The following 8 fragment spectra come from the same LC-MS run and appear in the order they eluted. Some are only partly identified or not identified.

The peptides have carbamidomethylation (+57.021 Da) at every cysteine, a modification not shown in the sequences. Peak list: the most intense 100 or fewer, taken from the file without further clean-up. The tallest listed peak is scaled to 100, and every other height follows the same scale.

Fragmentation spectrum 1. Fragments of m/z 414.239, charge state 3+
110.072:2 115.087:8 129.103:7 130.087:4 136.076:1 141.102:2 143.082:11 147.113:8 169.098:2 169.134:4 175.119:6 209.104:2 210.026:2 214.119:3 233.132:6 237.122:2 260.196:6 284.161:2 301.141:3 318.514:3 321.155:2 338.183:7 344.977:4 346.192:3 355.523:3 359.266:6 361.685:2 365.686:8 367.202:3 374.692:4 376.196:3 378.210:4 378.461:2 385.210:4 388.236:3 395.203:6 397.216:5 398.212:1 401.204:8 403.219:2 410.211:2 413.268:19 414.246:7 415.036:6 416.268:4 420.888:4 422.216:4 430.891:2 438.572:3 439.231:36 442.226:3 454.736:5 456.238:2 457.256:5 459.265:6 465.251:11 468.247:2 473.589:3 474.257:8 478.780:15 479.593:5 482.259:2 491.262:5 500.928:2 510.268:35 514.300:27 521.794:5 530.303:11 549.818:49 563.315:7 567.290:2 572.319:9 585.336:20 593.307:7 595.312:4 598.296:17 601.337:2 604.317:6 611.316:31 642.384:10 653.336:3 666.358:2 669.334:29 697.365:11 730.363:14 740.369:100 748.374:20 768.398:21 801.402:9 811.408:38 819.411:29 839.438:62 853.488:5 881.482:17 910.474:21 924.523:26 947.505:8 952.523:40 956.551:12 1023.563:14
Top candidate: AAAASARPADVLK (confident, 99%)
Intensity explained: 18% | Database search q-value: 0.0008 | Organism: Chlamydomonas reinhardtii | Precursor neutral mass: 1239.695 Da
Explained peaks: a2 115.09, y1-H2O 129.10, y1-NH3 130.09, b2 143.08, y1 147.11, b3 214.12, y2 260.20, y3 359.27, y9²⁺ 478.78, b11-H2O²⁺ 482.26, b11²⁺ 491.26, y10²⁺ 514.30, y11²⁺ 549.82, y12²⁺ 585.34, y6 642.38, y9 956.55

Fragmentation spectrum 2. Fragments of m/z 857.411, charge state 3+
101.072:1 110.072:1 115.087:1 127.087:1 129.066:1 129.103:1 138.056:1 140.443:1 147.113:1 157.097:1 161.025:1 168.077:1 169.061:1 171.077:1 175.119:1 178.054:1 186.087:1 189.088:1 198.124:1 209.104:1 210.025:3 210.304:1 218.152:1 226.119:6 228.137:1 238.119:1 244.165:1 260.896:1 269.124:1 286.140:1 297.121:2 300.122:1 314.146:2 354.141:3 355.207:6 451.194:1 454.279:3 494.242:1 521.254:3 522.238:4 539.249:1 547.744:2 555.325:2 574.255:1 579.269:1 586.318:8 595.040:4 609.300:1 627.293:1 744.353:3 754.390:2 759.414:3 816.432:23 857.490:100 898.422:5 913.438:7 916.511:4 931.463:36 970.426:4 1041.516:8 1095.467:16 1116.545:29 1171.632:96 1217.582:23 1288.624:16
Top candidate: QGQGPAGSDKADVAATGQN(deam)GGFTVHAK (probable, 85%)
Intensity explained: 46% | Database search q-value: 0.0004 | Organism: Chlamydomonas reinhardtii | Precursor neutral mass: 2569.211 Da
Explained peaks: a1 101.07, immonium H 110.07, int. AG 129.07, y1-H2O 129.10, y1 147.11, b2-H2O 168.08, b2-NH3 169.06, b2 186.09, int. HA 209.10, y2 218.15, int. GPA 226.12, int. ADV 286.14, b3-NH3 297.12, b3 314.15, b4-NH3 354.14, y3 355.21, b5-NH3 451.19, y4 454.28, b6-H2O 521.25, b6-NH3 522.24, b6 539.25, b12-H2O²⁺ 547.74, y5 555.33, y12²⁺ 609.30, y7 759.41, y8 816.43, y9-H2O 913.44, y9 931.46, y10-H2O 1041.52, b12-NH3 1095.47, y11 1116.55, y12 1217.58, y13 1288.62

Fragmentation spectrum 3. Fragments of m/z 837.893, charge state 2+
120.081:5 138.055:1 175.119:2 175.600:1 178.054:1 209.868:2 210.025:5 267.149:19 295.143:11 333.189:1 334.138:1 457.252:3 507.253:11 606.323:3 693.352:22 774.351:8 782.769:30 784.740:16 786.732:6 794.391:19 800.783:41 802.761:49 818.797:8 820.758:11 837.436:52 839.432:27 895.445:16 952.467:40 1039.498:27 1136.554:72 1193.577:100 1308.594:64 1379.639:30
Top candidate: FFADGPSGTTSVSSASR picked at isotope +1 (confident, 99%)
Intensity explained: 63% | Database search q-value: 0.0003 | Organism: Chlamydomonas reinhardtii | Precursor neutral mass: 1673.771 Da (M+1 peak)
Explained peaks: immonium F 120.08, y1 175.12, a2 267.15, b2 295.14, y3 333.19, int. FAD 334.14, y5 507.25, y6 606.32, y7 693.35, y8 794.39, y9 895.45, y10 952.47, y11 1039.50, y12 1136.55, y13 1193.58, y14 1308.59, y15 1379.64

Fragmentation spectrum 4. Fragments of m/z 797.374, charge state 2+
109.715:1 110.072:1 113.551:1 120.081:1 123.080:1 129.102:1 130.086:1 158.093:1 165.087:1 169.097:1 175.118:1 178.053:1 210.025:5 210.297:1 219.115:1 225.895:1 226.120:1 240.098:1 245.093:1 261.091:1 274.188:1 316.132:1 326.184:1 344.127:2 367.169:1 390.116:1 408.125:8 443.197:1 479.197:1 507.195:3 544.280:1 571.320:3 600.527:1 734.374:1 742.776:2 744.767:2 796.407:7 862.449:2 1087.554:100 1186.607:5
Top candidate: M(diox)PM(ox)VPQQYPAEVR (probable, 85%)
Intensity explained: 86% | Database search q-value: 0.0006 | Organism: Chlamydomonas reinhardtii | Precursor neutral mass: 1592.733 Da
Explained peaks: y1-NH3 158.09, int. PA 169.10, y1 175.12, int. PQ 226.12, b2 261.09, y2 274.19, b3-CH4SO 344.13, b3-H2O 390.12, b3 408.13, b4-CH4SO 443.20, a4 479.20, b4 507.20, y9²⁺ 544.28, y5 571.32, y6 734.37, y7 862.45, y9 1087.55, y10 1186.61

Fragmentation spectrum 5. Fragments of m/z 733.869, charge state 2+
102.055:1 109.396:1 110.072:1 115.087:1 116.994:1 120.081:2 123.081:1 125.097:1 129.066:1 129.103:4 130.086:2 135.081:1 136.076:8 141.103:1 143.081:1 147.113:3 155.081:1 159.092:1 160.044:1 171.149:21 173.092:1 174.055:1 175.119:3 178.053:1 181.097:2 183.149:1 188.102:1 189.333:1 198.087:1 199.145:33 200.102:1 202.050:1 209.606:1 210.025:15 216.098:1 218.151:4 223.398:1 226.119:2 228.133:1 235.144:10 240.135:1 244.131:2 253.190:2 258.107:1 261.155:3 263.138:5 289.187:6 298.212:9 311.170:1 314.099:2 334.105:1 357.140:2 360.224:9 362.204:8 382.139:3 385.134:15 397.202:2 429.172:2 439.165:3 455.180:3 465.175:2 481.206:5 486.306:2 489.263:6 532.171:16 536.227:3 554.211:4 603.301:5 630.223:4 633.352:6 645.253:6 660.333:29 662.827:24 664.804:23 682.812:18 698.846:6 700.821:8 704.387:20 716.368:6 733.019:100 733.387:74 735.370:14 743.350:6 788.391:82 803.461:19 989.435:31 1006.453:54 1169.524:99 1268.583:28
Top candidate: VVVYW(diox)GAGNEAAAK (probable, 90%)
Intensity explained: 51% | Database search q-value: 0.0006 | Organism: Chlamydomonas reinhardtii | Precursor neutral mass: 1465.723 Da
Explained peaks: immonium E 102.06, int. AA-CO 115.09, int. GA 129.07, y1-H2O 129.10, y1-NH3 130.09, immonium Y 136.08, int. AA 143.08, y1 147.11, immonium W 159.09, a2 171.15, b2 199.15, y2 218.15, int. VY-CO 235.14, int. VY 263.14, y3 289.19, b3 298.21, y4 360.22, int. YW(diox) 382.14, int. YW(diox)G 439.17, int. VYW(diox) 481.21, y5 489.26, y7 660.33, y9 788.39, y10-NH3 989.44, y10 1006.45, y11 1169.52, y12 1268.58

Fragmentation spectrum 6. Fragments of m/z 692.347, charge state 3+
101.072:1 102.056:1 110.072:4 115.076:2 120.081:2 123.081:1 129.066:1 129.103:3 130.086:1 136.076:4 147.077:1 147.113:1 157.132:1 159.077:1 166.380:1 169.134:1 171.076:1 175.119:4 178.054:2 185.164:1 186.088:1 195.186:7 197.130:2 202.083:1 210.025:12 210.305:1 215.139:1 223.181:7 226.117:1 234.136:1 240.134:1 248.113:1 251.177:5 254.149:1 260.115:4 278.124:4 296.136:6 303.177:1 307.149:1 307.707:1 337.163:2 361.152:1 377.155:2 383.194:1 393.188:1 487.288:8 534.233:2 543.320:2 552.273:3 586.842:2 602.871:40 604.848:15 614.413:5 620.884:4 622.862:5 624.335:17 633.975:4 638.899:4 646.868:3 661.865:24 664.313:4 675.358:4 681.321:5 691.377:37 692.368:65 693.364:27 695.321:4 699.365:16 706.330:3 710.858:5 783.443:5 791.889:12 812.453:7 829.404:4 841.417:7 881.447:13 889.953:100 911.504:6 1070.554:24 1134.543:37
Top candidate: ASHPVYGDYFHADLVARR picked at isotope +1 (probable, 90%)
Intensity explained: 30% | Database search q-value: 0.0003 | Organism: Chlamydomonas reinhardtii | Precursor neutral mass: 2074.019 Da (M+1 peak)
Explained peaks: immonium H 110.07, immonium F 120.08, immonium Y 136.08, b2 159.08, y1 175.12, b3-H2O 278.12, b3 296.14, y5²⁺ 307.71, b4 393.19, y5 614.41, y10²⁺ 624.34, y7-NH3 783.44, y13²⁺ 791.89, y14²⁺ 841.42, y15-NH3²⁺ 881.45, y15²⁺ 889.95

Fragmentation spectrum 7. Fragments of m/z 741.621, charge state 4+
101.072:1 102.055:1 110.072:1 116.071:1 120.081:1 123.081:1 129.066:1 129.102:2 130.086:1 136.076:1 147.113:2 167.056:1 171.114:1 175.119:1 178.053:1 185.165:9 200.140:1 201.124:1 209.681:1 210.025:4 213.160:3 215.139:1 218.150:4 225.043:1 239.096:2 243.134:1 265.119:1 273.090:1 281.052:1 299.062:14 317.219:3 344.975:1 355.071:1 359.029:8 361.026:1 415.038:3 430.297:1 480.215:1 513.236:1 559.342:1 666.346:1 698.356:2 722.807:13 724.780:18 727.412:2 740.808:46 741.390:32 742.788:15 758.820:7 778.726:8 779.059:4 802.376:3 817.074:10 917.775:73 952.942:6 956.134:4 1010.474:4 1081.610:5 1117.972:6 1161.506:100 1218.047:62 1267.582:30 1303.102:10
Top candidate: VLSSQN(deam)GREYLLEEEQRGGEEEIVAK (possible, 55%); VLSSQNGREYLLEEEQ(deam)RGGEEEIVAK (unlikely, 25%)
The site of the modification is ambiguous.
Precursor neutral mass: 2962.455 Da
Explained peaks (top candidate): immonium Q 101.07, immonium E 102.06, y1-H2O 129.10, y1-NH3 130.09, immonium Y 136.08, y1 147.11, a2 185.17, y2-H2O 200.14, y2-NH3 201.12, b2 213.16, y2 218.15, y3 317.22, y5 559.34, y20³⁺ 778.73, y20³⁺+i 779.06, b21³⁺ 802.38, y21³⁺ 817.07, y24³⁺ 917.78, b22²⁺ 1267.58

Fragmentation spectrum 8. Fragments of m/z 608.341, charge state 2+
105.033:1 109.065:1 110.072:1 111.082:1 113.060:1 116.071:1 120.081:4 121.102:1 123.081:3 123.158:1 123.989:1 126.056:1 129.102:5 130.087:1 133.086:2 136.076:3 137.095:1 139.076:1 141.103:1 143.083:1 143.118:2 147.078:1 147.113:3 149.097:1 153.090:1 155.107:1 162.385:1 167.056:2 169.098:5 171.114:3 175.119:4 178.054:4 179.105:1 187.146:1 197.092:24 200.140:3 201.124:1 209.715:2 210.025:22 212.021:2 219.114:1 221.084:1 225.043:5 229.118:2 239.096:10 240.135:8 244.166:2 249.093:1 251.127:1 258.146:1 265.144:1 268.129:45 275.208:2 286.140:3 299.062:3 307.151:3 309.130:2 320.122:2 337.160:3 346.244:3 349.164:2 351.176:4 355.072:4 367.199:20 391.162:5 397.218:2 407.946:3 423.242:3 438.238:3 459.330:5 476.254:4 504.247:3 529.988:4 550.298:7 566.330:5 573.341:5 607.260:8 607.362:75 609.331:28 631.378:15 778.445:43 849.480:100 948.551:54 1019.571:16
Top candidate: (fo)-PAAVAFGDIAKK (probable, 90%)
Intensity explained: 58% | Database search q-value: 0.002 | Organism: Chlamydomonas reinhardtii | Precursor neutral mass: 1214.667 Da
Explained peaks: immonium F 120.08, b1 126.06, y1-H2O 129.10, y1-NH3 130.09, int. AA 143.08, int. AV-CO 143.12, y1 147.11, a2 169.10, int. AV 171.11, b2 197.09, int. AK 200.14, int. DI-CO 201.12, int. AF 219.11, int. DI 229.12, a3 240.14, b3 268.13, y2 275.21, int. GDI 286.14, int. FGD 320.12, y3 346.24, b4 367.20, int. AFGD 391.16, b5 438.24, y4 459.33, y6 631.38, y7 778.45, y8 849.48, y9 948.55

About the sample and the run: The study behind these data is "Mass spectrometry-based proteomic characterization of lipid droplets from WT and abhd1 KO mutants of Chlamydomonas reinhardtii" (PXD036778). The analysed material came from Chlamydomonas reinhardtii. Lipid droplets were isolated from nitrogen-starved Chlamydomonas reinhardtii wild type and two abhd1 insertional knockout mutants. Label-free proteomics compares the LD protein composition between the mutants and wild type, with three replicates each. Lipid droplets isolated by sucrose gradient flotation from French-press lysed N-starved cells, detergent and salt washed, trypsin digested, nanoLC-MS/MS on Q Exactive HF, label-free. Conditions of this sample: material: isolated lipid droplets; treatment: nitrogen starvation; genotype: wild type. The proteins had been digested by trypsin. Instrument: Q Exactive HF.